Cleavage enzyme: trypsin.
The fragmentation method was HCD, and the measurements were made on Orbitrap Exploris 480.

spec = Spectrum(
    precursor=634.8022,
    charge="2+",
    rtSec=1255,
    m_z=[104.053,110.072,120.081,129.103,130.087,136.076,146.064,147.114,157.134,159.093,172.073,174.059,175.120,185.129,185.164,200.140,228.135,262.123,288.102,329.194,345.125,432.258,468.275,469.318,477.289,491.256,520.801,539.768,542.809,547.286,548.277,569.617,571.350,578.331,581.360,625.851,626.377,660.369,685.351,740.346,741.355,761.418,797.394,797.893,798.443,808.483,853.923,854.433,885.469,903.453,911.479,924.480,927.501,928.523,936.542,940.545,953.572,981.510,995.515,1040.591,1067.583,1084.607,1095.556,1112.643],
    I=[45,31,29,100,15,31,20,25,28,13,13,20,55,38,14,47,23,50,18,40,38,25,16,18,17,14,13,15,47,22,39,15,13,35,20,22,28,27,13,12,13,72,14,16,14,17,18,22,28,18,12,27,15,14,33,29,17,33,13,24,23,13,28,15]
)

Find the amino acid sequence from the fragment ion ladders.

Precursor neutral mass is 1267.590 Da (m/z 634.8022, charge state 2+).

y series from the C-terminal end, starting value H2O + H+ (19.018):
y1 175.120: +156.102 = R
y3 432.258: +257.138 = a gap, perhaps E + K, or R + T
y4 547.286: +115.028 = D
y5 660.369: +113.083 = L/I
y6 761.418: +101.049 = T
y7 924.480: +163.062 = Y
y8 981.510: +57.030 = G
y9 1095.556: +114.046 = N
MH+ minus the last y ion: 173.04 = M with the terminal +42.01

b-ion ladder, read starting at the N-terminus, from a single proton (1.007):
b1 174.059: +173.052 = M with the terminal +42.01
b2 288.102: +114.043 = N
b3 345.125: +57.023 = G

What the steps support is [Acetyl]-MNGYTLD[257.138]R; they leave the rest open. Leu and Ile weigh the same, so both are written L.

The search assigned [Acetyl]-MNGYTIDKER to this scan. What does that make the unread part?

KE accounts for the 257.138 gap (calc. 257.138).
Its calculated mass is 1267.587 Da, and the precursor gives 1267.590.

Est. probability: 0.99
Ion assignments: 104.053: immonium M, 136.076: immonium Y, 146.064: a1, 174.059: b1, 175.120: y1, 288.102: b2, 345.125: b3, 432.258: y3, 491.256: y8(2+), 539.768: y9-NH3(2+), 547.286: y4, 548.277: y9(2+), 660.369: y5, 761.418: y6, 924.480: y7, 981.510: y8, 1095.556: y9